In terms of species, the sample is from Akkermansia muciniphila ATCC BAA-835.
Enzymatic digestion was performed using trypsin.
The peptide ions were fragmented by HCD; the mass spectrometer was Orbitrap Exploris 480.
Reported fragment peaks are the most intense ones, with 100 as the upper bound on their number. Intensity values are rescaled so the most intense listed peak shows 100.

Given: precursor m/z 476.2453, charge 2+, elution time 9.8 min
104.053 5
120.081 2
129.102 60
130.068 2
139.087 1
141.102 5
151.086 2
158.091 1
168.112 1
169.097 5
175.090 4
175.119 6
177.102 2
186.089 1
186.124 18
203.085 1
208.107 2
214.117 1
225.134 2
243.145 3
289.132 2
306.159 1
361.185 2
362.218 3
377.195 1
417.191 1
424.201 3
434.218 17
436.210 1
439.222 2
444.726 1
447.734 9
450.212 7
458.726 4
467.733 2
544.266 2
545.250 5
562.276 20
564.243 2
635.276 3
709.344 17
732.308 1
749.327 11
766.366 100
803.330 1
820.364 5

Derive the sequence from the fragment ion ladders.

Precursor at m/z 476.2453 and 2+, hence neutral mass 950.476 Da.

y ions read from the C-terminal end; the starting point is water plus a proton (19.018):
y1 175.119: +156.101 = R
y2 306.159: +131.040 = M
y3 377.195: +71.036 = A
y4 434.218: +57.023 = G
y5 562.276: +128.058 = Q
y6 709.344: +147.068 = F
y7 766.366: +57.022 = G
From: last y ion; to: whole peptide (MH+); difference: 185.12 = a gap consistent with G + K

b series, N-terminal end first, starting from the mass of a proton (1.007):
b2 186.124: +185.117 = a gap consistent with G + K
b3 243.145: +57.021 = G

Reading, N- to C-terminus: [gap 185.117]GFQGAMR (unresolved stretches are given as masses).

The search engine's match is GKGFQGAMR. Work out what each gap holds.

GK accounts for the 185.117 gap (calc. 185.116).
Peptide mass: 950.476 Da (calculated).

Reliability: 0.99
Fragment matches:
  104.05 imm M
  120.08 imm F
  158.09 y1-17
  168.11 b2-18
  169.10 b2-17
  175.09 internal-AM-28
  175.12 y1
  186.09 internal-QG
  186.12 b2
  203.09 internal-AM
  225.13 b3-18
  243.15 b3
  289.13 y2-17
  306.16 y2
  377.20 y3
  417.19 y4-17
  434.22 y4
  439.22 y8-17(2+)
  447.73 y8(2+)
  467.73 p-17(2+)
  545.25 y5-17
  562.28 y5
  709.34 y6
  766.37 y7